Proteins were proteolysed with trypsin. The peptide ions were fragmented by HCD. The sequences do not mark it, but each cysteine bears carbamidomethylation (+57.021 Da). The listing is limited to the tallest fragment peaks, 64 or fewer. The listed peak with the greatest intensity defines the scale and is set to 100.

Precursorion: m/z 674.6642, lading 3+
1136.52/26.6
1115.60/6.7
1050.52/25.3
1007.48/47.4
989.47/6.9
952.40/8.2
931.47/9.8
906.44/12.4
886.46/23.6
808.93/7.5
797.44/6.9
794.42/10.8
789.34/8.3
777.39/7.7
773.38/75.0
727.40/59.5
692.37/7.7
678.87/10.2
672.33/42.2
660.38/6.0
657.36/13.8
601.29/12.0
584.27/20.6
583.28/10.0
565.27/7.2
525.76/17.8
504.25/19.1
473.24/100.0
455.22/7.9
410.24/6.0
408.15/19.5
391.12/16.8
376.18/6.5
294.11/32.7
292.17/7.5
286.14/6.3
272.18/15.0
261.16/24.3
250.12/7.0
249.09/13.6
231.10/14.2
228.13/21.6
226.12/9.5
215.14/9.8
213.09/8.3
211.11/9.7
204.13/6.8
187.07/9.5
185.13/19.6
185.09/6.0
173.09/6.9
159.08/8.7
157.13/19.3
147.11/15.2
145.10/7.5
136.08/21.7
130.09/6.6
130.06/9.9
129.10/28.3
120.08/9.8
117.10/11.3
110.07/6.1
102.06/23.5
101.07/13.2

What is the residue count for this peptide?
It contains 18 residues.

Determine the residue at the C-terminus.
Lysine [K].

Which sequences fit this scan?
IAYKN[Deamidated]WETEITAQPDGGK 99%

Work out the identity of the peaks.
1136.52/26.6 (b9)
1115.60/6.7 (?)
1050.52/25.3 (?)
1007.48/47.4 (b8)
989.47/6.9 (b8-H2O)
952.40/8.2 (?)
931.47/9.8 (?)
906.44/12.4 (b7)
886.46/23.6 (y9)
808.93/7.5 (?)
797.44/6.9 (?)
794.42/10.8 (?)
789.34/8.3 (?)
777.39/7.7 (b6)
773.38/75.0 (y8)
727.40/59.5 (?)
692.37/7.7 (?)
678.87/10.2 (?)
672.33/42.2 (y7)
660.38/6.0 (?)
657.36/13.8 (?)
601.29/12.0 (y6)
584.27/20.6 (y6-NH3)
583.28/10.0 (y6-H2O)
565.27/7.2 (?)
525.76/17.8 (?)
504.25/19.1 (b8^2+)
473.24/100.0 (y5)
455.22/7.9 (y5-H2O)
410.24/6.0 (?)
408.15/19.5 (?)
391.12/16.8 (?)
376.18/6.5 (y4)
294.11/32.7 (?)
292.17/7.5 (int YK)
286.14/6.3 (?)
272.18/15.0 (?)
261.16/24.3 (y3)
250.12/7.0 (?)
249.09/13.6 (?)
231.10/14.2 (int ET)
228.13/21.6 (?)
226.12/9.5 (int QP)
215.14/9.8 (int IT)
213.09/8.3 (int PD)
211.11/9.7 (?)
204.13/6.8 (y2)
187.07/9.5 (?)
185.13/19.6 (b2)
185.09/6.0 (int PD-CO)
173.09/6.9 (int TA)
159.08/8.7 (?)
157.13/19.3 (a2)
147.11/15.2 (y1)
145.10/7.5 (int TA-CO)
136.08/21.7 (immonium Y)
130.09/6.6 (y1-NH3)
130.06/9.9 (?)
129.10/28.3 (y1-H2O)
120.08/9.8 (?)
117.10/11.3 (?)
110.07/6.1 (?)
102.06/23.5 (immonium E)
101.07/13.2 (immonium Q)

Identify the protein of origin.
Tetranectin (CLEC3B, P05452), residues 152 to 169.

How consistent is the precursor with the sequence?
Against the calculated m/z of 674.6653, the error is -1.7 ppm.

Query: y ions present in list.
y1, y2, y3, y4, y5, y6, y7, y8 and y9.